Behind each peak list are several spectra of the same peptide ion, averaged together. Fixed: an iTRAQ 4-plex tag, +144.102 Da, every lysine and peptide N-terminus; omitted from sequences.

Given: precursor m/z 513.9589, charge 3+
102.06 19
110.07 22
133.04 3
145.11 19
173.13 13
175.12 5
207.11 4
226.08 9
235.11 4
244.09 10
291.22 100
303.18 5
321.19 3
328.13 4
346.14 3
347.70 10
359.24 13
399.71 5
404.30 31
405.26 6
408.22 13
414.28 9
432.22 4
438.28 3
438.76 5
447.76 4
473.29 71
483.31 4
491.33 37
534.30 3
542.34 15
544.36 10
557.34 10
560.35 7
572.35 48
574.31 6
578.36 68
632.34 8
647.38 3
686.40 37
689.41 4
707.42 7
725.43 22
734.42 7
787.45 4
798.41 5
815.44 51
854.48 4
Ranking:
  TINVNEFSSIK | very high
Mods: only the fixed ones
Molecular formula: C63[13C]6H114N16[15N]2O21
Theoretical neutral mass: 1538.8548 Da
Cleavages seen: 9 of 10
Stretches of unproven order: T1-I2
Peak annotations: y_1+ 291.22, b_3+ 473.29, y_4+ 578.36, b_6+ 815.44, b_4+ 572.35, y_3+ 491.33, b_5+ 686.40, y_2+ 404.30, y_5+ 725.43, cleaved tag 145.11, immonium E 102.06, b_2+ 359.24, a_4+ 544.36, int. NE 244.09, int. NE-H2O 226.08, y_4-H2O+ 560.35, y_5-H2O+ 707.42, b_6-NH3+ 798.41, int. FS-CO 207.11, int. FS 235.11, y_6+ 854.48, a_6+ 787.45

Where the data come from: Sample: Plasmodium falciparum. The spectra were recorded with HCD fragmentation.